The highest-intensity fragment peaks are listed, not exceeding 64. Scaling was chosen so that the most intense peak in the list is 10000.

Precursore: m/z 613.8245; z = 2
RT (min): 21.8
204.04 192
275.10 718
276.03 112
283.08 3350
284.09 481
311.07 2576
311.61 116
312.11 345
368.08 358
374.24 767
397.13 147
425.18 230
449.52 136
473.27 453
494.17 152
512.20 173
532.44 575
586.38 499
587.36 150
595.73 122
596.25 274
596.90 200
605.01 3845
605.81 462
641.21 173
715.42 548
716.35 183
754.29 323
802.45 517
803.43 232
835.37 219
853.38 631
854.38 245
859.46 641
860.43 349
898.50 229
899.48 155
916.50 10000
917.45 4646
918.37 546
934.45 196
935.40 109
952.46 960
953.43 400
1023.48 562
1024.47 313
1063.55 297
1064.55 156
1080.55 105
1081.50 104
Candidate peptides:
- YFVDVEAQKK | probable
Mods: none | Calculated mass: 1225.6343 Da | Cleavages seen: 3 of 9 | Measured neutral mass: 1225.634 Da | Residues whose order the peaks leave open: Y1-F2, V3-Q8
Marked peaks: 275.10 (y2); 283.08 (a2); 311.07 (b2); 586.38 (y5-17); 587.36 (y5-17 iso1); 596.25 (a5); 605.01 (p-18^2+); 898.50 (y8-18); 916.50 (y8); 917.45 (y8 iso1); 952.46 (b8); 953.43 (b8 iso1); 1080.55 (b9)

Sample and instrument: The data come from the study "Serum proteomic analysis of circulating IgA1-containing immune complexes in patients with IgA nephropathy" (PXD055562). Source species: Homo sapiens. Protease: trypsin. Acquired on LTQ Orbitrap Velos. The fragment scans are low resolution (about ±0.5 m/z).